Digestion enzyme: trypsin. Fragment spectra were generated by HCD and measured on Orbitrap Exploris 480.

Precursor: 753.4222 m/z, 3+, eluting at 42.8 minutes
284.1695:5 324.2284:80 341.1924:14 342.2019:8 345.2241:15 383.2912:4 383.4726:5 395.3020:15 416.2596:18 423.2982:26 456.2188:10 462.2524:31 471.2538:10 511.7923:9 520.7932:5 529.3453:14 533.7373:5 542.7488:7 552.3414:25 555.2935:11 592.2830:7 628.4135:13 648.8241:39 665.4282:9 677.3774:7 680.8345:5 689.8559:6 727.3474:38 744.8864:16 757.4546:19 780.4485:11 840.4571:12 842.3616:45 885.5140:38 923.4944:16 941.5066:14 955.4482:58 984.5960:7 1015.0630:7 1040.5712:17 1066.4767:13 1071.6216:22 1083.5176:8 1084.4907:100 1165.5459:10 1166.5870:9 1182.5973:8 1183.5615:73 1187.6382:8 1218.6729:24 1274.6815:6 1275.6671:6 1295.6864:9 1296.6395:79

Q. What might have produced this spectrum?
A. VRVDAGEITVFSVQEVLAAVR
How sure: 0.99
Other possibilities: -

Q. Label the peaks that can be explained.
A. y(3) (345.2241), y(4) (416.2596), y(5) (529.3453), y(6) (628.4135), y(7) (757.4546), y(8) (885.5140), y(9) (984.5960), y(10) (1071.6216), y(11) (1218.6729), b(8) (840.4571), b(9) (941.5066), b(9)++ (471.2538), b(10) (1040.5712), b(10)++ (520.7932), b(11) (1187.6382), b(12) (1274.6815), b(9)-H2O (923.4944), b(9)-H2O++ (462.2524), b(10)-H2O++ (511.7923), internal EVL (342.2019)

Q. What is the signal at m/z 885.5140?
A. That's y(8) at m/z 885.5140, in other words the last 8 residues (QEVLAAVR), charge 1+.

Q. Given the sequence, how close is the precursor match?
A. We calculate m/z 753.4216, so the error is +0.8 ppm.

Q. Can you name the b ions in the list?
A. b8, b9, b10, b11 and b12.